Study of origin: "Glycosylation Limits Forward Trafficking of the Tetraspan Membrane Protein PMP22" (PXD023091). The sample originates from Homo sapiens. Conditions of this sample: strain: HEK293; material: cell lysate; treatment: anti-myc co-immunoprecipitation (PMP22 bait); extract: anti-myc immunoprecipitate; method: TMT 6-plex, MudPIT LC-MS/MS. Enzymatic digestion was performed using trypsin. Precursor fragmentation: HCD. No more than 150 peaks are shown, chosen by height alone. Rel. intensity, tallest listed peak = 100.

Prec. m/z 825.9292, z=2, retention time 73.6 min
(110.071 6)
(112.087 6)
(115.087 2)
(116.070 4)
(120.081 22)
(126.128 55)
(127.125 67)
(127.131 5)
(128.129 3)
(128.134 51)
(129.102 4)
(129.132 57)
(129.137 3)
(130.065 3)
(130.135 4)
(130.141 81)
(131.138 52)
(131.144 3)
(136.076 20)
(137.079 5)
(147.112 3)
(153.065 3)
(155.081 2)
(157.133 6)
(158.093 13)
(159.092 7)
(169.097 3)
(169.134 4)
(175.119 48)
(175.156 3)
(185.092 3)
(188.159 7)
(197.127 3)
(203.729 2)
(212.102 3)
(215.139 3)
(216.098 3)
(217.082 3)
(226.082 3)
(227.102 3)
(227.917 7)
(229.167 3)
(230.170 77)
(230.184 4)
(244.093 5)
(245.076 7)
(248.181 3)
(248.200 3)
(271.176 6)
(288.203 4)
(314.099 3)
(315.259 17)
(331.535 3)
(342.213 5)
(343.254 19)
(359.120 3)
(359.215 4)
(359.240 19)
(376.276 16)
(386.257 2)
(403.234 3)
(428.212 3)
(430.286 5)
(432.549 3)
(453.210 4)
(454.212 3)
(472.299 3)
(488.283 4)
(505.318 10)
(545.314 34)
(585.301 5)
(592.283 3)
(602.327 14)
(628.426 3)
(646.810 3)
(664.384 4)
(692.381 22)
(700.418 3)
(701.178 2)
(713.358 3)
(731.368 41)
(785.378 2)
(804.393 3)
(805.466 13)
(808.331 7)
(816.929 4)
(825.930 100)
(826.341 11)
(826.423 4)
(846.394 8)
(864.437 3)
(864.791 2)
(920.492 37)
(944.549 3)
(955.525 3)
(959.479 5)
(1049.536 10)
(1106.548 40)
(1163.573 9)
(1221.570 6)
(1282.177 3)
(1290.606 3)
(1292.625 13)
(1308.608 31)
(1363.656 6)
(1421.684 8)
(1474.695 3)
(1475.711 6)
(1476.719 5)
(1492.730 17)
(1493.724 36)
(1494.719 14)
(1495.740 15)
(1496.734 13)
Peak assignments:
prec++: 825.930
tag reporter: 130.141
intact tag: 230.170
tag reporter: 127.125
tag reporter: 129.132
tag reporter: 126.128
tag reporter: 131.138
tag reporter: 128.134
y1: 175.119
y6: 731.368
y9: 1106.548
b6: 920.492
b3: 545.314
y11: 1308.608
immonium F: 120.081
b4: 692.381
b1: 343.254
y3: 359.240
a1: 315.259
y5: 602.327
y1-NH3: 158.093
b5: 805.466
b9: 1292.625
b7: 1049.536
b8: 1163.573
y7: 846.394
internal DE: 245.076
immonium R-NH3: 112.087
y10: 1221.570
y2-NH3: 271.176
b10: 1363.656
b2: 430.286
internal EN: 244.093
tag reporter: 127.131
y8: 959.479
y5-NH3: 585.301
y3-NH3: 342.213
y4: 488.283
a4: 664.384
tag reporter: 130.135
y2: 288.203
prec-H2O++: 816.929
internal DEN: 359.120
tag reporter: 128.129
internal DE-CO: 217.082
tag reporter: 131.144
tag reporter: 129.137
y6-H2O: 713.358
y11-H2O: 1290.606
internal EN-CO: 216.098
internal EN-H2O: 226.082
internal NEAL: 428.212
Suggested sequence: [+229.1629]-ISDFLDENEALR, probability 0.99
Elemental formula: C69[13C]4H116N17[15N]O25; Calculated monoisotopic mass: 1649.8464 Da; Error: -1.5 ppm; Bonds covered: 11 of 11; Observed mass: 1649.844 Da; Order taken from the database: none